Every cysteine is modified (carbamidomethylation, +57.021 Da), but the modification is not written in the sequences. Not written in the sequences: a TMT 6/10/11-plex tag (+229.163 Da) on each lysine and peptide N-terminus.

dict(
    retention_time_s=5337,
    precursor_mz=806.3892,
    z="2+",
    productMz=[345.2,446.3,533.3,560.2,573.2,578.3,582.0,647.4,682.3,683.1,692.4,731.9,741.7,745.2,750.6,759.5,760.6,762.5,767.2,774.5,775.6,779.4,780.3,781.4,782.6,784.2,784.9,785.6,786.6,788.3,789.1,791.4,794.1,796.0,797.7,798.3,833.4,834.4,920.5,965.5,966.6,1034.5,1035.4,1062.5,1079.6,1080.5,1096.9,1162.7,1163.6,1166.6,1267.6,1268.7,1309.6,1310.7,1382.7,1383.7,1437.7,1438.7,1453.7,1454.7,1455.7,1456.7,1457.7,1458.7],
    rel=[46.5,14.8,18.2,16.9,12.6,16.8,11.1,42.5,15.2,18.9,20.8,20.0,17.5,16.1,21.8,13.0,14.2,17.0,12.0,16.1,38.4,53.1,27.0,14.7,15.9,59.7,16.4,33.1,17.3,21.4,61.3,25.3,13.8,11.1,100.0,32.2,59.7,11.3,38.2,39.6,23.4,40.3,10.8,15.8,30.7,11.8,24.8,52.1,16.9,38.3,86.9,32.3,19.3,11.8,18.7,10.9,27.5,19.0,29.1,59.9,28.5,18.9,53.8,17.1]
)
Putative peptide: DTSNWSNQFQR
ID confidence: 99%
Next best: n/a
Chemical formula: C66[13C]4H103N20[15N]O23; Theoretical neutral mass: 1610.7640 Da; Precursor error: -0.1 ppm; Explained intensity: 52%; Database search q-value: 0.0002; Protein match: Partitioning defective 3 homolog (PARD3, Q8TEW0); Position in protein: 205-215; Species: Homo sapiens; Residues whose order the peaks leave open: none
Labelled peaks: 345.2 b1; 446.3 b2; 533.3 b3; 578.3 y4; 647.4 b4; 692.4 y5; 779.4 y6; 780.3 y6 M+1; 797.7 precursor-H2O++; 833.4 b5; 834.4 b5 M+1; 920.5 b6; 965.5 y7; 966.6 y7 M+1; 1034.5 b7; 1035.4 b7 M+1; 1062.5 y8-NH3; 1079.6 y8; 1080.5 y8 M+1; 1162.7 b8; 1163.6 b8 M+1; 1166.6 y9; 1267.6 y10; 1268.7 y10 M+1; 1309.6 b9; 1310.7 b9 M+1; 1437.7 b10; 1438.7 b10 M+1

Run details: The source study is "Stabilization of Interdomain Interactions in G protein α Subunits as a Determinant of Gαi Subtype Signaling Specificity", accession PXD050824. Species: Homo sapiens. Protein digestion was performed with trypsin. Spectra were acquired by CID fragmentation; the instrument was Orbitrap Fusion. The fragment scans are low resolution (about ±0.5 m/z).